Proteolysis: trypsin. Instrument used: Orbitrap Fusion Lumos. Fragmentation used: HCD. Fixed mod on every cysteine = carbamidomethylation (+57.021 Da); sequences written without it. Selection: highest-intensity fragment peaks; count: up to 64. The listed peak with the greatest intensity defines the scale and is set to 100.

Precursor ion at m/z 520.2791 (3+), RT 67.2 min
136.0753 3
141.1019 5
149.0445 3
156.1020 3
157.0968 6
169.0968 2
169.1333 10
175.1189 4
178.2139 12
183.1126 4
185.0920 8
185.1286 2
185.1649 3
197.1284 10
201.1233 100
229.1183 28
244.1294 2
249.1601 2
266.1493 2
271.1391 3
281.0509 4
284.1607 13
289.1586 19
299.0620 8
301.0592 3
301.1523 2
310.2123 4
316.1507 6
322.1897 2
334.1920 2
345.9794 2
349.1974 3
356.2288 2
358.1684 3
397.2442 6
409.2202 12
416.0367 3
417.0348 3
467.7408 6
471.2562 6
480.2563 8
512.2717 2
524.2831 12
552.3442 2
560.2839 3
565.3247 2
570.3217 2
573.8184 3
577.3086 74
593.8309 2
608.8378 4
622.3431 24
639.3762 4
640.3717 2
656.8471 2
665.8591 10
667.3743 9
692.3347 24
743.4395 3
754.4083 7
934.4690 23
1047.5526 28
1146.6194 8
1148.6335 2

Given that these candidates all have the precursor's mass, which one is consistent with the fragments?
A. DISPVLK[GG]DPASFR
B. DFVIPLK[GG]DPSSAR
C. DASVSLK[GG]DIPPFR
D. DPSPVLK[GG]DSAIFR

A - DISPVLK[GG]DPASFR. How many b and y ions does each candidate match? 18 for A, 1 for B, 3 for C and 2 for D.

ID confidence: 99%
Fragment ions: y1 (175.1189) | y2 (322.1897) | y3 (409.2202) | y4 (480.2563) | y5 (577.3086) | y5^2 (289.1586) | y6 (692.3347) | y7 (934.4690) | y7^2 (467.7408) | y8 (1047.5526) | y8^2 (524.2831) | y9 (1146.6194) | y9^2 (573.8184) | y10^2 (622.3431) | y11^2 (665.8591) | b2 (229.1183) | b3 (316.1507) | b5 (512.2717) | y5-NH3 (560.2839) | a2 (201.1233) | internal PA-CO (141.1019) | internal SP-CO (157.0968) | internal PA (169.0968) | internal PV-CO (169.1333) | internal SP (185.0920) | internal PV (197.1284) | internal SPV-H2O (266.1493) | internal SPV (284.1607) | internal PVL (310.2123) | internal LK[GG] (356.2288) | internal ISPV (397.2442) | internal LK[GG]D (471.2562) | internal VLK[GG]D (570.3217) | internal PVLK[GG]D (667.3743)